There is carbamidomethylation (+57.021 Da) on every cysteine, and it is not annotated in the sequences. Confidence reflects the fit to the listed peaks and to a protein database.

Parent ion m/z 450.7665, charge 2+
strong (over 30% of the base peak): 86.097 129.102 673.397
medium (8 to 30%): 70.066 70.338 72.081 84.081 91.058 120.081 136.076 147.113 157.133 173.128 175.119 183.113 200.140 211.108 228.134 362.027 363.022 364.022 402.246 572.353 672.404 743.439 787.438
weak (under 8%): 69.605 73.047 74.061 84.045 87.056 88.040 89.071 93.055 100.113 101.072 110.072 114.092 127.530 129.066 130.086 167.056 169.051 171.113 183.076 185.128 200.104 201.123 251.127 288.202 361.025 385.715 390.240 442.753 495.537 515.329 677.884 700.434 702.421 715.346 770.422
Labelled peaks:
175.119 y1
288.202 y2
402.246 y3
515.329 y4
572.353 y5
673.397 y6
787.438 y7
228.134 b2
770.422 y7-NH3
211.108 b2-NH3
200.140 a2
74.061 T immonium
86.097 L/I immonium
87.056 N immonium
ID: LNTGLNLR
Chance of being right: 0.99
Other candidates: none close
PTMs: none; Error: -0.5 ppm; Matched intensity: 37%; Bond coverage: 7 of 7; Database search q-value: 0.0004; Source protein: TonB-linked outer membrane protein, SusC/RagA family (SAMN05444388_11739, A0A1M5VFT2); Residues whose order the peaks leave open: none

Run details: The material is from Flavobacterium johnsoniae. The protease used was trypsin. Source instrument: Q Exactive Plus. The software merged each recognised isotope cluster into one peak at charge 1.